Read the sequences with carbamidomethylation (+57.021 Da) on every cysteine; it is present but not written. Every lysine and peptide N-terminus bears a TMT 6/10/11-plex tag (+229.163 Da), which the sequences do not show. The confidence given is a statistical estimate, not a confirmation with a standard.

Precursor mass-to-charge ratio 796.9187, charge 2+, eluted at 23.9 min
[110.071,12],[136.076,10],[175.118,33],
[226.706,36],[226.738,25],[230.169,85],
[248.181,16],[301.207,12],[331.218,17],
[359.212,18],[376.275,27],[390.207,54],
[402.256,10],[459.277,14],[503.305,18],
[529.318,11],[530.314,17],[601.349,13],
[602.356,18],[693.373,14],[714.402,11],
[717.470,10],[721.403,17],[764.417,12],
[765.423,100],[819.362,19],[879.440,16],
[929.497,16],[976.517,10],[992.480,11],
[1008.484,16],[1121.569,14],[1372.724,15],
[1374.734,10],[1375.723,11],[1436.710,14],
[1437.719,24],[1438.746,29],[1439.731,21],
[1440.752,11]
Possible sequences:
* EVAQGVDM(ox)MIVR (prob. 0.50)
* EVAQGVDMM(ox)IVR (prob. 0.40)
Observed mass: 1591.823 Da
Fragment assignments (top candidate): 175.12 = y1; 879.44 = y7; 359.21 = b1; 529.32 = b3; 714.40 = b5; 601.35 = y5-CH4SO; 331.22 = a1; 230.17 = whole tag

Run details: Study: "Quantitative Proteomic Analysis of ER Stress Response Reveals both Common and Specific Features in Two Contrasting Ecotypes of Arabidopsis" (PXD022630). Species: Arabidopsis thaliana. Conditions of this sample: material: whole seedlings. The digest was prepared with trypsin. Setup: Q Exactive, HCD.